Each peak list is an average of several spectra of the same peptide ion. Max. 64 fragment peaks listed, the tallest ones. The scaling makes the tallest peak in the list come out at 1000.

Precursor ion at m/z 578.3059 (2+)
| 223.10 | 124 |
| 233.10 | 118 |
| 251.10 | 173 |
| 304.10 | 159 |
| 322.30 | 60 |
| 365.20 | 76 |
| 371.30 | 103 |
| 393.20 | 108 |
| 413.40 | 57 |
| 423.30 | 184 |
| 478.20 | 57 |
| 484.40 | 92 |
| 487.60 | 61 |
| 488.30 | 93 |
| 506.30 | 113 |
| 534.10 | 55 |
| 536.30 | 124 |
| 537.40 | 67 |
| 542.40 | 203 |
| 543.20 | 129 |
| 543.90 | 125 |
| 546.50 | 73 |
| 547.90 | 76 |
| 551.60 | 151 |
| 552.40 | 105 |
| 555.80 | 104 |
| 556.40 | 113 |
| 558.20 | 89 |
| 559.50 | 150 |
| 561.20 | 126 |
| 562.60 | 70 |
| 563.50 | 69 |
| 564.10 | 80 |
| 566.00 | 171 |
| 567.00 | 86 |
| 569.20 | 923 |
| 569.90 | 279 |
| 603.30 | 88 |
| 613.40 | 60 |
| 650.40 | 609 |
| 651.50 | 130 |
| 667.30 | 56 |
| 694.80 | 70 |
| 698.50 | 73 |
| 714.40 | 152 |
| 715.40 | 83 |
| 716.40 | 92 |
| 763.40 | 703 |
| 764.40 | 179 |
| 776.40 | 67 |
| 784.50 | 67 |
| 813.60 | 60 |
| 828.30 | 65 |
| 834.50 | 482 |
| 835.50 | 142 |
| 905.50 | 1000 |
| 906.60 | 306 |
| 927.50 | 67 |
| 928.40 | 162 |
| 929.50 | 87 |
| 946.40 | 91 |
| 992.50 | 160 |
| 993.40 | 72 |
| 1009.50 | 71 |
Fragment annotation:
m/z 223.10: a2
m/z 233.10: b2-H2O
m/z 251.10: b2
m/z 304.10: b3-H2O
m/z 365.20: a4
m/z 393.20: b4
m/z 423.30: y3
m/z 478.20: a5
m/z 506.30: b5
m/z 536.30: y4
m/z 569.20: precursor-H2O^2
m/z 603.30: b6-NH3
m/z 650.40: y5
m/z 651.50: y5 13C
m/z 716.40: b7-NH3
m/z 763.40: y6
m/z 764.40: y6 13C
m/z 834.50: y7
m/z 835.50: y7 13C
m/z 905.50: y8
m/z 906.60: y8 13C
m/z 992.50: y9
m/z 993.40: y9 13C
m/z 1009.50: b9
Suggested sequence: YSAALNLFEK
Probability: 99%
Chemical formula: C54H82N12O16 | Calculated monoisotopic mass: 1154.5972 Da | Matched intensity: 61% | Residues the ladder does not order: F8-E9

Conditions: Material from Schizosaccharomyces pombe was analysed. Fragmented using CID. Fragments were measured at unit resolution, so match them within 0.5 m/z.